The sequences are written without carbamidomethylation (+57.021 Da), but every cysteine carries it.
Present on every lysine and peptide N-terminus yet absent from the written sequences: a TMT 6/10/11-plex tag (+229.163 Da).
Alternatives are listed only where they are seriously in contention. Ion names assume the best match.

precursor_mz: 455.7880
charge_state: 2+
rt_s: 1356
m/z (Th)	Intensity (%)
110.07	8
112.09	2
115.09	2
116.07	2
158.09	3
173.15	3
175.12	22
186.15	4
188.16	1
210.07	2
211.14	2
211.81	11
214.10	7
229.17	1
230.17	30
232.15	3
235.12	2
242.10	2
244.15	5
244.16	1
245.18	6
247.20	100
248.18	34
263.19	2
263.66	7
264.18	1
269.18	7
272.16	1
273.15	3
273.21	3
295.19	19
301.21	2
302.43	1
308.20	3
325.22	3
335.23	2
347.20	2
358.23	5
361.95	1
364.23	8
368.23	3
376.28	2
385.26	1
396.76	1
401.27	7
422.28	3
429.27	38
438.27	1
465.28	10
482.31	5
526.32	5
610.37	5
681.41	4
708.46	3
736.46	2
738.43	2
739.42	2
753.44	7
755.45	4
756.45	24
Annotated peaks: b3 at 429.27, intact tag at 230.17, y1 at 175.12, y4-NH3 at 465.28, a3 at 401.27, y4 at 482.31, b2 at 358.23, y6 at 610.37, b4 at 526.32, a6 at 708.46, y1-NH3 at 158.09, a1 at 273.21, y3-NH3 at 368.23, int(PPL) at 308.20, b1 at 301.21, imm R-NH3 at 112.09, b6 at 736.46, y3 at 385.26
ID: AGAPPLR
Reliability: 98%
Not ruled out: none in contention
Monoisotopic mass: 909.5599 Da | Mass error: +1.7 ppm | Source protein: Large ribosomal subunit protein uL3 (rplC, Q31L07) | Position in protein: 72-78 | Species: Synechococcus elongatus | Precursor neutral mass: 909.561 Da

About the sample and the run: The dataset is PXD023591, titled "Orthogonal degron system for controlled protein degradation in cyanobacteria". The sample was prepared from Synechococcus elongatus PCC 7942 = FACHB-805. Conditions of this sample: strain: PCC 7942; method: TMT labelling, nanoLC-MS/MS Q Exactive HF-X, HCD DDA; mixed conditions: uninduced, 2 h induced, 4 h induced degron system (3 replicates each). The protease used was trypsin.